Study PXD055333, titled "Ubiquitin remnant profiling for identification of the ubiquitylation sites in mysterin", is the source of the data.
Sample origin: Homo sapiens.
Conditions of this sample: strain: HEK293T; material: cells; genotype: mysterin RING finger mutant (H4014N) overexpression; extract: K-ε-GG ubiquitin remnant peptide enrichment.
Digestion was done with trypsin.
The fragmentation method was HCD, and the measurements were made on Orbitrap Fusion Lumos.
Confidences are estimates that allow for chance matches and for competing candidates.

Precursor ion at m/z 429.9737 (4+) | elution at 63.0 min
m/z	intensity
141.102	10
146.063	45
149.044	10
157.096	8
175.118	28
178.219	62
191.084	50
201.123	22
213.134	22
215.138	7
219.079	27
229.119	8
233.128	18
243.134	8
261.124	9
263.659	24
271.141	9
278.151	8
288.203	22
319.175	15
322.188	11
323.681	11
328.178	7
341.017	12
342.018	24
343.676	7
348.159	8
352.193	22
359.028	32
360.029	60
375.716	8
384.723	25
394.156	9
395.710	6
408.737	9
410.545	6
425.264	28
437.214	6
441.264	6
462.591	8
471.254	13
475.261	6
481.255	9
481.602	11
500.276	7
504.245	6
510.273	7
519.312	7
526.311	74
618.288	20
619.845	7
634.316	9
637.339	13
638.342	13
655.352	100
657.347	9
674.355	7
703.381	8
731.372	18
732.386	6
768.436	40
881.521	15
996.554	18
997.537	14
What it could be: {"MSPYK[GG]DILETHLR": "99%"}
Modified residues: a diglycine remnant of ubiquitin on K5
Monoisotopic mass: 1715.8665 Da
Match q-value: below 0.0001
Organism: Homo sapiens
Order not shown by the fragments: M1-S2, P3-Y4
Matched peaks:
175.118 y(1)
288.203 y(2)
425.264 y(3)
213.134 y(3)^2+
526.311 y(4)
263.659 y(4)^2+
655.352 y(5)
328.178 y(5)^2+
768.436 y(6)
384.723 y(6)^2+
881.521 y(7)
441.264 y(7)^2+
996.554 y(8)
619.845 y(9)^2+
500.276 y(11)^3+
219.079 b(2)
637.339 y(5)-18
319.175 y(5)-18^2+
375.716 y(6)-18^2+
191.084 a(2)
201.123 int DI-28
215.138 int LE-28
229.119 int DI
233.128 int PY-28
243.134 int LE
261.124 int PY
348.159 int SPY
471.254 int K[GG]DI
618.288 int PYK[GG]D
634.316 int YK[GG]DI
731.372 int PYK[GG]DI